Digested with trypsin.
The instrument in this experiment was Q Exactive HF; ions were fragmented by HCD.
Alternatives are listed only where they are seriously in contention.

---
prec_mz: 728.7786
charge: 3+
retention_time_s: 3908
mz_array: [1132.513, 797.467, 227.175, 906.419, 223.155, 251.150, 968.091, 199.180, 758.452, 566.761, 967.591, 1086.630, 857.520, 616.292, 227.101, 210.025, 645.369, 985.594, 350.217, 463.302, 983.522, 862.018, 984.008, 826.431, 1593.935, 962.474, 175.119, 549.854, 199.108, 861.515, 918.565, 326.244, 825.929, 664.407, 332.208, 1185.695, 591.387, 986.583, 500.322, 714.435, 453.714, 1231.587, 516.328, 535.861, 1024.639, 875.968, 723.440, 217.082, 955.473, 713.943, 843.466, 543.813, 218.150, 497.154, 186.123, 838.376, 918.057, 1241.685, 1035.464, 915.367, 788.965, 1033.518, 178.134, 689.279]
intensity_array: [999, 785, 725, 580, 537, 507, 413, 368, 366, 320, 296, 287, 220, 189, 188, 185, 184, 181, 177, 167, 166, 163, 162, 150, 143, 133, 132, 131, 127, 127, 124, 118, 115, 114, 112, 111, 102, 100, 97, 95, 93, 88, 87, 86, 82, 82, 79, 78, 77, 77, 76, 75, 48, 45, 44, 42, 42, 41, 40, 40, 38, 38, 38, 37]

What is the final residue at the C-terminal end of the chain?
Arginine (R)

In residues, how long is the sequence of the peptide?
19 residues.

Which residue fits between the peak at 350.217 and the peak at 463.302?
A residue mass of 113.084, that of leucine or isoleucine (L/I), matches the observed gap of 113.085.

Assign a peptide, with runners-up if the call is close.
HIVLKPPTIVTQVIEVNKR
Assignment confidence: very high, 99%

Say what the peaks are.
797.47  y14²⁺
223.16  a2
251.15  b2
968.09  y17²⁺ M+1
758.45  y6
967.59  y17²⁺
1086.63  y9
857.52  y7
645.37  y5
350.22  b3
463.30  b4
862.02  y15²⁺ M+1
1593.94  y14
175.12  y1
549.85  b10²⁺
199.11  int. PT
861.52  y15²⁺
326.24  int. IVL
664.41  b12²⁺
332.21  b3-H2O
1185.70  y10
500.32  b9²⁺
516.33  y4
713.94  b13²⁺
543.81  y9²⁺
918.06  y16²⁺
788.97  y14-NH3²⁺

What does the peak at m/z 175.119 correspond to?
The peak at m/z 175.119 is y1: the last residue (R), charge 1+.

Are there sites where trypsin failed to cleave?
1 left uncut: after K18.

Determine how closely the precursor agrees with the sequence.
The theoretical value, m/z 728.7791, yields a relative error of -0.7 ppm.

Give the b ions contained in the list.
b2, b3, b4, b9, b10, b12 and b13.